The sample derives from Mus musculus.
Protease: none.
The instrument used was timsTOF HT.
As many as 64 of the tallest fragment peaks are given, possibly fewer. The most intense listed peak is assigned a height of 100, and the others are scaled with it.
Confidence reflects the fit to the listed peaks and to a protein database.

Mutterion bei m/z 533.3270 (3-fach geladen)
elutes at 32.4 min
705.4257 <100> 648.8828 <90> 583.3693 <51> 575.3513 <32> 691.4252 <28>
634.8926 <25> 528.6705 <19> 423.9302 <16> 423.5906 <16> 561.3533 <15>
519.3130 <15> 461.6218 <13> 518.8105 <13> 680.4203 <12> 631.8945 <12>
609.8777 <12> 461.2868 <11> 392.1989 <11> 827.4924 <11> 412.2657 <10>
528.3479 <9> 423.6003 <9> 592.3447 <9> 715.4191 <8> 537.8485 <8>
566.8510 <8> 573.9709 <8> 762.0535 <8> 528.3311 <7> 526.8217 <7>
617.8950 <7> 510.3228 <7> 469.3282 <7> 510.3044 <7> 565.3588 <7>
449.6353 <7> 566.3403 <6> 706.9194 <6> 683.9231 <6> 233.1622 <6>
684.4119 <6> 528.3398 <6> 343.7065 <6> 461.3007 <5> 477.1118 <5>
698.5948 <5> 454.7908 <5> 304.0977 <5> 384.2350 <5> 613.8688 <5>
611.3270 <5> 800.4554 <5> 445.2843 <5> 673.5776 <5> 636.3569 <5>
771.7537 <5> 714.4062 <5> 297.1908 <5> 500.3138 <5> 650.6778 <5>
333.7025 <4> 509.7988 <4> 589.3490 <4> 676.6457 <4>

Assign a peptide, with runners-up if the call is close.
AIRKNPPKMLFLLG - almost certain, 99%

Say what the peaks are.
392.1989	int(MLF)
469.3282	b4
509.7988	b9-H2O^2
510.3044	b9-NH3^2
518.8105	b9^2
519.3130	b9^2 iso1
565.3588	b5-H2O
566.3403	b5-NH3
575.3513	b10^2
583.3693	b5
648.8828	b11^2
680.4203	b6
705.4257	b12^2
714.4062	int(PPKMLF)

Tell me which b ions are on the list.
b4, b5, b6, b9, b10, b11 and b12.